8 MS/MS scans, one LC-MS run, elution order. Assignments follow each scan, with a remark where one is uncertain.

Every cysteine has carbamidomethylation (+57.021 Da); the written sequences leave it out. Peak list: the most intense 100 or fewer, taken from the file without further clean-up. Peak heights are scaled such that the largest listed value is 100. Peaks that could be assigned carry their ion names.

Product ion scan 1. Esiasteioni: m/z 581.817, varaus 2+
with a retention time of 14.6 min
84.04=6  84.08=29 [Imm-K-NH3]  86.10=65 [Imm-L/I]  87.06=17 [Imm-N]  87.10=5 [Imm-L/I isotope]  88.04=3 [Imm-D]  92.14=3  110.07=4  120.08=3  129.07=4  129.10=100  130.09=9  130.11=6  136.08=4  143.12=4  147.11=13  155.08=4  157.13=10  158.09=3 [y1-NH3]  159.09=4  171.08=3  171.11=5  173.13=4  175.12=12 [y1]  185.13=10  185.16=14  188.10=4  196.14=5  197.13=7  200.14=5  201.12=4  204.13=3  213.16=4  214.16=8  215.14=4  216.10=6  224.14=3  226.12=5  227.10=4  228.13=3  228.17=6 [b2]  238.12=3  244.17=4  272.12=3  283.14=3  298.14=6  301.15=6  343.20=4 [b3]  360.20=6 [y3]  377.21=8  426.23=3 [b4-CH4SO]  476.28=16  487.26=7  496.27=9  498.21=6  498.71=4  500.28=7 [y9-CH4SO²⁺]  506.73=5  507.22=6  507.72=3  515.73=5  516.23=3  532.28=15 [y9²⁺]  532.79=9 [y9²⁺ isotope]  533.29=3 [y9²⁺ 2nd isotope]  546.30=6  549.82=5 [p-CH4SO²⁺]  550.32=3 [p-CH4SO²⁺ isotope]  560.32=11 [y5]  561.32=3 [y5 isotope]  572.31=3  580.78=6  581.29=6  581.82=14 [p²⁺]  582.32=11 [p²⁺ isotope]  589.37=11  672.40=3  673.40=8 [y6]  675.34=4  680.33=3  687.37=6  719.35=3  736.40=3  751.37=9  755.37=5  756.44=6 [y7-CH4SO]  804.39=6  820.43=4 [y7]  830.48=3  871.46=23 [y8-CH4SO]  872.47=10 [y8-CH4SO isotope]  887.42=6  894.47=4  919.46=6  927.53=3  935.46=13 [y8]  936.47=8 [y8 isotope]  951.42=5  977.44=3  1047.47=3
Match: VKDM[+15.9949]LSLANR
Posterior probability: 98%
Elemental formula: C48H87N15O16S
Monoisotopic mass: 1161.6176 Da
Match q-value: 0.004

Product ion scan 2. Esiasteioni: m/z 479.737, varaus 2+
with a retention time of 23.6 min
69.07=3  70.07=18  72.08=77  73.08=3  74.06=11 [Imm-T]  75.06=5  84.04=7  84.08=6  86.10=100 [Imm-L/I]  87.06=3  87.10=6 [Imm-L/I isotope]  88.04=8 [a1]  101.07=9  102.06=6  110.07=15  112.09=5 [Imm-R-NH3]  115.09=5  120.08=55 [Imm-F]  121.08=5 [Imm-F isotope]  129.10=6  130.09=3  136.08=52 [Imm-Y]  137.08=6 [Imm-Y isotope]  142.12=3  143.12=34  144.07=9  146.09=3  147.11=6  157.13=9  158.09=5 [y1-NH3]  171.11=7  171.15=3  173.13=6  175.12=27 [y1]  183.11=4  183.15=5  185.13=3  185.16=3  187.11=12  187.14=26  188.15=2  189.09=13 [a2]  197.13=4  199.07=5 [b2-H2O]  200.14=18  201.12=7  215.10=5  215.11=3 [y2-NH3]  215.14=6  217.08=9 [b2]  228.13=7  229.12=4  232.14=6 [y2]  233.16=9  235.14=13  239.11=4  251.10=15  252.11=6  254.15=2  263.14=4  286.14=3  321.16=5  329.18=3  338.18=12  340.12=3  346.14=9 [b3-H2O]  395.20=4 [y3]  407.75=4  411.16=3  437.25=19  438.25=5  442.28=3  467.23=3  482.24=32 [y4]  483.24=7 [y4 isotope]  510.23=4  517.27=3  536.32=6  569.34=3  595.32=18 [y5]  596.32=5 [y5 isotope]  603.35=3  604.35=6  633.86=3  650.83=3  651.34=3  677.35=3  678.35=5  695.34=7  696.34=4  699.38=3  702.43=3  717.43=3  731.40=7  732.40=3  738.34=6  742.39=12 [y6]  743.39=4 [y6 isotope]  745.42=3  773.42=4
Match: DTFISYGR
Posterior probability: 95%
Elemental formula: C43H63N11O14
Monoisotopic mass: 957.4556 Da
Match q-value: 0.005

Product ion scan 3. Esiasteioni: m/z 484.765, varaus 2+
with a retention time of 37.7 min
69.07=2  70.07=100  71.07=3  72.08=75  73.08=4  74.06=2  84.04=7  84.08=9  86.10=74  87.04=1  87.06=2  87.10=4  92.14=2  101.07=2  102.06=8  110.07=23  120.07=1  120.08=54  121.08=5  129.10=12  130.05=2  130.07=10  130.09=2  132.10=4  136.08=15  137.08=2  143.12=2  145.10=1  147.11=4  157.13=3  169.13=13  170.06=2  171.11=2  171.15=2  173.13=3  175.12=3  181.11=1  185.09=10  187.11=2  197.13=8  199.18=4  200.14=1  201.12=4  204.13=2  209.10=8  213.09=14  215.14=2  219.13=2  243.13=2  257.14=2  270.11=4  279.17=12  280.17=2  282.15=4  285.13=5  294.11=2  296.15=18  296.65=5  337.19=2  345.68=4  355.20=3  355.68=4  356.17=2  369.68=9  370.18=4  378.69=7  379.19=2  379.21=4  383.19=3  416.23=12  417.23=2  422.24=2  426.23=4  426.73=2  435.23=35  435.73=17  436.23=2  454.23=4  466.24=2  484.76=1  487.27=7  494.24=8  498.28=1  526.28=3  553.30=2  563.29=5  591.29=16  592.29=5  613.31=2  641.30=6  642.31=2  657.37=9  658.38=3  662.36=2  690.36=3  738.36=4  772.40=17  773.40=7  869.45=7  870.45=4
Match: unidentified

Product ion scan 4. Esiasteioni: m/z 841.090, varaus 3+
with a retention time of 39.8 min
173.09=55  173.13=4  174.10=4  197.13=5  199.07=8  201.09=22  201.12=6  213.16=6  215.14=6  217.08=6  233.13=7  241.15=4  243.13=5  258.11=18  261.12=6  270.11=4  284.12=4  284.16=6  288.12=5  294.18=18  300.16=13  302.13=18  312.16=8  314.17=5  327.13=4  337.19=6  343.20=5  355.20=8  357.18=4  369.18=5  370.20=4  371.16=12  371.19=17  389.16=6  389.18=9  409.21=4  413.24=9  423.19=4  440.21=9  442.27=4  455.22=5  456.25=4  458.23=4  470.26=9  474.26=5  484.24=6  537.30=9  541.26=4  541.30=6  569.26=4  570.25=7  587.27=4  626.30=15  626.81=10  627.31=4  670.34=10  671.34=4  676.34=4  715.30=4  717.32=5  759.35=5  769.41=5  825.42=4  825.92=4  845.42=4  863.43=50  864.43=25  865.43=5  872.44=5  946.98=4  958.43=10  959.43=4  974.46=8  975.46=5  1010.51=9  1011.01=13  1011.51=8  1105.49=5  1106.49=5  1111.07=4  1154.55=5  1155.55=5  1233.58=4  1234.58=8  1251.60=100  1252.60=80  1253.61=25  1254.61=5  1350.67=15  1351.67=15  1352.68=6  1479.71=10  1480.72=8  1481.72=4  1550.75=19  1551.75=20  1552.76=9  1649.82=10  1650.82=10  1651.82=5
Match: unassigned

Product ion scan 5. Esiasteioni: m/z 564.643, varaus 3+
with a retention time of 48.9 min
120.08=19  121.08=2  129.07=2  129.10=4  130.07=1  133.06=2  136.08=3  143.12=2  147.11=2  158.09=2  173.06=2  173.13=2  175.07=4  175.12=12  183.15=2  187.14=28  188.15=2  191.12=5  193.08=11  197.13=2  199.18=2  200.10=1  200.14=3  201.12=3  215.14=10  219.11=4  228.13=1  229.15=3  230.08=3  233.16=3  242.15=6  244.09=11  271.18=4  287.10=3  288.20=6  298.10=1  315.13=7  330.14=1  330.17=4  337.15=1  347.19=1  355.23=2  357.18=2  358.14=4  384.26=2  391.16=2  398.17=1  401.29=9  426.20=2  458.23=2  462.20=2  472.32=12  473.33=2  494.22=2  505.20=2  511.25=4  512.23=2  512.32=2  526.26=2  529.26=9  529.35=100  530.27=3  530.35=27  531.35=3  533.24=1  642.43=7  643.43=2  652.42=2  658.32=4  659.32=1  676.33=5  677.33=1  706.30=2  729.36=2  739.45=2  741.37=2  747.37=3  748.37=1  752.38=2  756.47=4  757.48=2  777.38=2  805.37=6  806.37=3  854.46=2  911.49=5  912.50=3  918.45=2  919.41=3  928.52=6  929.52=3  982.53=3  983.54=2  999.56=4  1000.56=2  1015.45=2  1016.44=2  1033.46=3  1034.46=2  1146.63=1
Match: unidentified

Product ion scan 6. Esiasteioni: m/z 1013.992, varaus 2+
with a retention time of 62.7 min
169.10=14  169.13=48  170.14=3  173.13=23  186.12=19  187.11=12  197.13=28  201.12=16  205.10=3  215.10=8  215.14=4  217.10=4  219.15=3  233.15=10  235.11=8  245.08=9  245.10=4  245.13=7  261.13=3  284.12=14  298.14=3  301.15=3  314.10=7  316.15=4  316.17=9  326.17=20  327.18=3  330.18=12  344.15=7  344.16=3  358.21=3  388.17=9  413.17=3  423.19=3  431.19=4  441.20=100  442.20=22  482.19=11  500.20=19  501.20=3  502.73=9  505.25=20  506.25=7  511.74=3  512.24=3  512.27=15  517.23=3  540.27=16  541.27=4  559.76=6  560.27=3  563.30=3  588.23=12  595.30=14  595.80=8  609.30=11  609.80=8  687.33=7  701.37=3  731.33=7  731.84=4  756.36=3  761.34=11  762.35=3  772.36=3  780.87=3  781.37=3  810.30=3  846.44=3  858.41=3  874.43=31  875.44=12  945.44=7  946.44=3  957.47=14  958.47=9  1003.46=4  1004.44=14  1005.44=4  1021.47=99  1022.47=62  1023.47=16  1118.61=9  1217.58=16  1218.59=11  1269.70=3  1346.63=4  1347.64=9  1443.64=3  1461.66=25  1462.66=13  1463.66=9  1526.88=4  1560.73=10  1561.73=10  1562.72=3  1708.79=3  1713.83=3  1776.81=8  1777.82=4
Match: no peptide assigned

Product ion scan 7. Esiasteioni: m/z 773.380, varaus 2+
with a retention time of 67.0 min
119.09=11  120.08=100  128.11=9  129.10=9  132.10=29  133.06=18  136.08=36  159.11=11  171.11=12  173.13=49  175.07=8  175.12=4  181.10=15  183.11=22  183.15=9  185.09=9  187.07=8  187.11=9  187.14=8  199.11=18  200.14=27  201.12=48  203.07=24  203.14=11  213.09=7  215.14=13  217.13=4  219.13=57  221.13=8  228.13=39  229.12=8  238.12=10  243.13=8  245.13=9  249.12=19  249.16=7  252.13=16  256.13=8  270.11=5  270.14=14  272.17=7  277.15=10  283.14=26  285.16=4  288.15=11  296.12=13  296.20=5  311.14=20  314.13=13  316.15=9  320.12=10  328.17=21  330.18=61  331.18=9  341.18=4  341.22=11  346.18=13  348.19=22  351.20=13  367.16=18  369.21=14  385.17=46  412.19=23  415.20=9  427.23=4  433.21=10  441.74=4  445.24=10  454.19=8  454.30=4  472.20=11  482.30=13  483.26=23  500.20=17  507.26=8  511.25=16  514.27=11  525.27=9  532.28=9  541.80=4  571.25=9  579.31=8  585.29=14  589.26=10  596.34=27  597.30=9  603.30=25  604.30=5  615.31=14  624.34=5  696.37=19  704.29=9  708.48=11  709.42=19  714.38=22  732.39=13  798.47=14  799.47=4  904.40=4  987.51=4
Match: not identified

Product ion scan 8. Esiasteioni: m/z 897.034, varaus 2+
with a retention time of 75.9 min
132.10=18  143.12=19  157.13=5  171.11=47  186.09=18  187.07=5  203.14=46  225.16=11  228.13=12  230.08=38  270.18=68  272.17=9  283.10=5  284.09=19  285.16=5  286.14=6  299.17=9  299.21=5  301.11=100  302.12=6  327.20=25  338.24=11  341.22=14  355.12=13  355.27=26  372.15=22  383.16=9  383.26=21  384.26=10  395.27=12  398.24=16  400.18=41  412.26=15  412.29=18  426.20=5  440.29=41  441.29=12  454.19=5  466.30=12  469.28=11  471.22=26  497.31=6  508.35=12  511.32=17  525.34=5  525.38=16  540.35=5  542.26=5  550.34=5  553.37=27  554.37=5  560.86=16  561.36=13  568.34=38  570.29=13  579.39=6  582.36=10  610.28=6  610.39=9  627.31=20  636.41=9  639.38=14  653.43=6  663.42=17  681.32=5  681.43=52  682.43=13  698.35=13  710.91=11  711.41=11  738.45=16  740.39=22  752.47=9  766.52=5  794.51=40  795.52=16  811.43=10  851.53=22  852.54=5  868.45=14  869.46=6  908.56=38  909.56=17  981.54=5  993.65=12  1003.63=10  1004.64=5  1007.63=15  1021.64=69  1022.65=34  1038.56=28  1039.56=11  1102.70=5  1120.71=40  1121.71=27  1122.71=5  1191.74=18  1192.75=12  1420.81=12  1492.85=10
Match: none found

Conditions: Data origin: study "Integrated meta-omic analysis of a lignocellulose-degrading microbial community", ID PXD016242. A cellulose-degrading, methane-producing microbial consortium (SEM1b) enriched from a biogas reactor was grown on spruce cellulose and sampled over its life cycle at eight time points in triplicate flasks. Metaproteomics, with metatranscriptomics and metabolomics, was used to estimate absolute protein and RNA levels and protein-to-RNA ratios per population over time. Recorded for this sample: organism: SEM1b microbial consortium (Ruminiclostridium thermocellum, Coprothermobacter proteolyticus, Methanothermobacter thermautotrophicus and others); material: cells from culture; medium: spruce cellulose medium; time: 38 h. The digestion used trypsin. Setup: Q Exactive, HCD.